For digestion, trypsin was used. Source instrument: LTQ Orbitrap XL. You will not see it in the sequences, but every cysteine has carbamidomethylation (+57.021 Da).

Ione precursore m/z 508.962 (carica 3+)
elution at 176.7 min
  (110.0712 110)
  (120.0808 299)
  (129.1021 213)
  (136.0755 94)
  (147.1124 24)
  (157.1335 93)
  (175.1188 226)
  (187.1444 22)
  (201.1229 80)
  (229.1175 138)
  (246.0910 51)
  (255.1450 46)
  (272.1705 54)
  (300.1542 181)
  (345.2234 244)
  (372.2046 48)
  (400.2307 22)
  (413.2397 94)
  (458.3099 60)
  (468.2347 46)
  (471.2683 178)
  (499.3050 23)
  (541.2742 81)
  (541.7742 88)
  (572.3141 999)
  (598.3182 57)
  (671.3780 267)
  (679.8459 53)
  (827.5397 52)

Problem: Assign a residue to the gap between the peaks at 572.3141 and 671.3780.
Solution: The spacing comes out at 99.0639. That corresponds to valine (V), residue mass 99.0684.

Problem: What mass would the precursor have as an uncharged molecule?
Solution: By the relation M = (m/z − 1.00728) × 3, M is 1523.864 Da.

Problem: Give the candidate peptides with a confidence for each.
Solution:
- LDAIITNLVTAQPR [85%]
- LDAILTNLVTAQPR [10%]

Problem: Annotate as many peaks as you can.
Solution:
175.1188	y(1) +R
272.1705	y(2) +P
400.2307	y(3) +Q
471.2683	y(4) +A
572.3141	y(5) +T
671.3780	y(6) +V
229.1175	b(2) +LD
300.1542	b(3) +A
413.2397	b(4) +I
255.1450	y(2)-NH3
201.1229	a(2)